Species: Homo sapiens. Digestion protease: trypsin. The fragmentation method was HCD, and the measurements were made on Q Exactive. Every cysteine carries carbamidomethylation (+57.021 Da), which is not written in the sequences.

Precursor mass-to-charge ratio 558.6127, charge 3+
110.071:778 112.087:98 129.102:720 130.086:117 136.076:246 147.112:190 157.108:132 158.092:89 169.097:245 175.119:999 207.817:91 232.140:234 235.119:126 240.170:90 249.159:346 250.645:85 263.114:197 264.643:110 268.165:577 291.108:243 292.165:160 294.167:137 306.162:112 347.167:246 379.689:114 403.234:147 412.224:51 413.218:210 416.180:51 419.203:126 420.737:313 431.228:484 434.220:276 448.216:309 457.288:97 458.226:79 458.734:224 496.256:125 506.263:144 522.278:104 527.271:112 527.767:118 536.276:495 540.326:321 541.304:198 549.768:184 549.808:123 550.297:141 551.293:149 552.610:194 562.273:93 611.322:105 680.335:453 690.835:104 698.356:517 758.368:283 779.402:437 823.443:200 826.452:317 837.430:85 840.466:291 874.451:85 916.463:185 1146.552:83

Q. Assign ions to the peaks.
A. y1 +R 175.119, y4 +QTF 551.293, y5 +Q(+0.98) 680.335, y6 +V 779.402, y7 +H 916.463, y7^2+ 458.734, y9 +TE 1146.552, y11^2+ +PH 690.835, b2 +RH 294.167, b4^2+ +PH 264.643, b6 +TE 758.368, b6^2+ 379.689, b7^2+ +H 448.216, b9^2+ +VQ(+0.98) 562.273, y1-H2O 157.108, y1-NH3 158.092, b5-H2O^2+ 306.162, parent-H2O^3+ 552.610, int VQ(+0.98)QT 458.226, imm. H 110.071, imm. R-NH3 112.087

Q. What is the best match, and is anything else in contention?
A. RHPHTEHVQ(+0.98)QTFR
Confidence: almost certain

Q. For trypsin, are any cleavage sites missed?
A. Total missed: 1 (after R1).

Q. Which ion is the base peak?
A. The ion y1 gives the peak at m/z 175.119; it corresponds to the last residue (R), charge 1+.

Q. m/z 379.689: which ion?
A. The ion at m/z 379.689 is b6^2+, corresponding to the first 6 residues (RHPHTE), charge 2+.